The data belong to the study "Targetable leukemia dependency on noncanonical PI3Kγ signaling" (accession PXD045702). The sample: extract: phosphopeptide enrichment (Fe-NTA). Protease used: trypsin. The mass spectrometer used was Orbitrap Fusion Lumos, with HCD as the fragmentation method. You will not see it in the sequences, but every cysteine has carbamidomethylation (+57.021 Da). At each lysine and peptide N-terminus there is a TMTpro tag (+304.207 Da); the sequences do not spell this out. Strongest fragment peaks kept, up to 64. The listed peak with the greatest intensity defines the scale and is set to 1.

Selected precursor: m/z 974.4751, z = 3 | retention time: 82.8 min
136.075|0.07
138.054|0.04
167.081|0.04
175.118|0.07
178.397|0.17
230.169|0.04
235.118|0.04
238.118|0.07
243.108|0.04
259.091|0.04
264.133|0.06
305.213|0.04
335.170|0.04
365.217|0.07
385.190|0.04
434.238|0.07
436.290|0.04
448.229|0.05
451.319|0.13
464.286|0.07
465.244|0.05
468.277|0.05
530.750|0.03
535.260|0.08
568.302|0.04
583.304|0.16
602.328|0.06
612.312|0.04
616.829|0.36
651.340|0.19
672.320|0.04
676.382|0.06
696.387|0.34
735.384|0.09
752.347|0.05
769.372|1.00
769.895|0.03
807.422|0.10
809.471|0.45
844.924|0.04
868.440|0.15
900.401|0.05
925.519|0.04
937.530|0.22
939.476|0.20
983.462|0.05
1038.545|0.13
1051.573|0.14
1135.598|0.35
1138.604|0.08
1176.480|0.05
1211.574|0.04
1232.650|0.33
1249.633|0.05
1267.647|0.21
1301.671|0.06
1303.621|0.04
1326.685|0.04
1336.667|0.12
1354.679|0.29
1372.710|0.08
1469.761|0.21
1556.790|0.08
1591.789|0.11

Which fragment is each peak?
175.118 [y1]; 448.229 [y3]; 535.260 [y4]; 672.320 [y5]; 769.372 [y6]; 385.190 [y6(2+)]; 868.440 [y7]; 939.476 [y8]; 1038.545 [y9]; 1135.598 [y10]; 568.302 [y10(2+)]; 1232.650 [y11]; 616.829 [y11(2+)]; 468.277 [b1]; 583.304 [b2]; 696.387 [b3]; 809.471 [b4]; 937.530 [b5]; 1051.573 [b6]; 1138.604 [b7]; 1267.647 [b8]; 1354.679 [b9]; 752.347 [y6-NH3]; 1301.671 [y12-H3PO4]; 651.340 [y12-H3PO4(2+)]; 1372.710 [y13-H3PO4]; 1469.761 [y14-H3PO4]; 735.384 [y14-H3PO4(2+)]; 1556.790 [y15-H3PO4]; 1249.633 [b8-H2O]; 1336.667 [b9-H2O]; 1591.789 [b12-H3PO4]; 1326.685 [a9]; 235.118 [internal PH]; 243.108 [internal QN]; 365.217 [internal PPVA]; 464.286 [internal PPVAV]; 136.075 [imm Y]; 305.213 [whole tag]

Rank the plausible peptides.
YDLIQNSESPAS(ph)PPVAVPHSWSR
Confidence in the match: 0.99

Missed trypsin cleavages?
None.

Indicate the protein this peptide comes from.
Trinucleotide repeat-containing gene 6C protein (TNRC6C, Q9HCJ0), residues 1554 to 1576.

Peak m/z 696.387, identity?
At m/z 696.387 the ion is b3, which denotes the first 3 residues (YDL), charge 1+.